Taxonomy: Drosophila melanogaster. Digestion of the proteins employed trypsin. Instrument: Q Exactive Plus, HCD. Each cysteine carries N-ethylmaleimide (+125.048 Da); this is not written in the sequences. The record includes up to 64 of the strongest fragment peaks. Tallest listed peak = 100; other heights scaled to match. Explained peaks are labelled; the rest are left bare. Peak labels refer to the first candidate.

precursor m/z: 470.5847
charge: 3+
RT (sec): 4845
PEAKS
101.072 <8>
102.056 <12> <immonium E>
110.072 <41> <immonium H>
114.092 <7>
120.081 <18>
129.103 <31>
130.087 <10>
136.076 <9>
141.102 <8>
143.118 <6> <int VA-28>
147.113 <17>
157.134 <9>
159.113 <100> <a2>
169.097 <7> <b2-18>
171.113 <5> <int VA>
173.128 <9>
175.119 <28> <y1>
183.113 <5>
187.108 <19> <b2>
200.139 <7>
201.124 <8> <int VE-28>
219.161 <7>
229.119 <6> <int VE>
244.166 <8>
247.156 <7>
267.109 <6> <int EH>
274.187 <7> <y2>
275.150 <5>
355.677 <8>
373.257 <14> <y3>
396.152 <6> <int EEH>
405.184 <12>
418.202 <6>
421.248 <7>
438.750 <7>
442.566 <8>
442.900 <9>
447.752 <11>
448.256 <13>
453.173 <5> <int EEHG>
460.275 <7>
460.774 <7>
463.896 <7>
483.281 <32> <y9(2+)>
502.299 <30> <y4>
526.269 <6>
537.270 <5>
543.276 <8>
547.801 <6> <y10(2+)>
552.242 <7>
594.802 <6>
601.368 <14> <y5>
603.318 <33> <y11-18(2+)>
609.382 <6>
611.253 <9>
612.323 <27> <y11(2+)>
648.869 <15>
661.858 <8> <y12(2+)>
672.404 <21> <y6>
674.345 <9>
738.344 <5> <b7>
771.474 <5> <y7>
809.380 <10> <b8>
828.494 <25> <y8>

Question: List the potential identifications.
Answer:
1. SVEEHGVAVEVVR - 99%

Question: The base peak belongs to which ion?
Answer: The peak at m/z 159.113 is assigned to a2, which represents the first 2 residues (SV), charge 1+, minus CO.

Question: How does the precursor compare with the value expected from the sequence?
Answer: The computed m/z is 470.5843; the error is therefore +0.9 ppm.